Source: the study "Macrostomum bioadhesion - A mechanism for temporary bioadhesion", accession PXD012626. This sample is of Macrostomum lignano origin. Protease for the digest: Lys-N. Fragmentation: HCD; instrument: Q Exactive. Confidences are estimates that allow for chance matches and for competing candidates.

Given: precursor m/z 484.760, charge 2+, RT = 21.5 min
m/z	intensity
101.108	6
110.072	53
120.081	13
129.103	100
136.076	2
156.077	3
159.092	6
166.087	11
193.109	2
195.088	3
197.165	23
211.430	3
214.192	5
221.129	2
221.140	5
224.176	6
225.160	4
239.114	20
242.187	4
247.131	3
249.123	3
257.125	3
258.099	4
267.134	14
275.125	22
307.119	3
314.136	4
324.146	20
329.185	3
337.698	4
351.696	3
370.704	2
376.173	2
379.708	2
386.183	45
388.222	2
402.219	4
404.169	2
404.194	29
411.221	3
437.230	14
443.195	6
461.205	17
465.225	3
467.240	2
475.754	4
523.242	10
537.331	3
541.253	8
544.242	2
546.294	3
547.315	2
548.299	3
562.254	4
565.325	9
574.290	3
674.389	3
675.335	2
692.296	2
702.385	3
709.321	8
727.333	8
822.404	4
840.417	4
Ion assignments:
a1	101.108
imm. H	110.072
imm. F	120.081
imm. W	159.092
y1	166.087
a2	214.192
b2-H2O	224.176
b2-NH3	225.160
int HT	239.114
b2	242.187
int HH-CO	247.131
y2-H2O	249.123
y2	267.134
int HH	275.125
int WH	324.146
b5 2+	351.696
int HHT	376.173
y3-H2O	386.183
b6 2+	402.219
y3	404.194
int IWH	437.230
int WHH	461.205
prec-H2O 2+	475.754
y4-H2O	523.242
a4	537.331
y4	541.253
b4-H2O	547.315
b4-NH3	548.299
int WHHT	562.254
b4	565.325
int IWHH	574.290
a5	674.389
b5	702.385
y5-H2O	709.321
y5	727.333
y6-H2O	822.404
y6	840.417
Leading candidate: KIWHHTF
Certainty: confident
Modified residues: none; Matched intensity: 66%; Cleavages seen: 6 of 6; Specificity: one end was not made by the enzyme; Order taken from the database: none